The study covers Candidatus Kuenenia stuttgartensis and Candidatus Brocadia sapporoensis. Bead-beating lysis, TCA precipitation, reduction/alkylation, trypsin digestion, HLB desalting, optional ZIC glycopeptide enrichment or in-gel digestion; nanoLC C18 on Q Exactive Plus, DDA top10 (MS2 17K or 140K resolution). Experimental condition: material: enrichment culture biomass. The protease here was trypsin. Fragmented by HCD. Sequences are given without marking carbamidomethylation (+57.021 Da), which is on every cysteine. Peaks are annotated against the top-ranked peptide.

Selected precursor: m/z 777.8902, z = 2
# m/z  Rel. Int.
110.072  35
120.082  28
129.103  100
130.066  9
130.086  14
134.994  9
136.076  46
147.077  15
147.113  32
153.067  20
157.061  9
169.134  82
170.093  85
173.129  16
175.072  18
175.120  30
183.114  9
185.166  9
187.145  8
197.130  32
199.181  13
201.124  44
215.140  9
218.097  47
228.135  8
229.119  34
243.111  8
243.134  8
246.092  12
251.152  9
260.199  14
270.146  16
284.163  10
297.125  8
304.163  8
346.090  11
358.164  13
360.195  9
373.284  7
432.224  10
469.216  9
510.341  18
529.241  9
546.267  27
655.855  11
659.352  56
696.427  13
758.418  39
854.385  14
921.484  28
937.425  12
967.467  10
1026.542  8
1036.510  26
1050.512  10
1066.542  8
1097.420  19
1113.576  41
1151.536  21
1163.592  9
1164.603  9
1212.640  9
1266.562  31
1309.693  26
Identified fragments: 147.113 y1+ +K | 260.199 y2+ +L | 373.284 y3+ +L | 510.341 y4+ +H | 696.427 y5+ +W | 1026.542 y8+ +SNE | 1113.576 y9+ +S | 1212.640 y10+ +V | 1309.693 y11+ +P | 246.092 b2+ +NM | 529.241 b5+ +PVS | 129.103 y1-H2O+ | 130.086 y1-NH3+ | 218.097 a2+ | 284.163 int PVS | 110.072 imm(H)
Peptide call: NMPVSSNEWHLLK 0.90
PTMs: none; Precursor error: -0.1 ppm; Share of listed intensity explained: 29%; Neutral mass: 1553.766 Da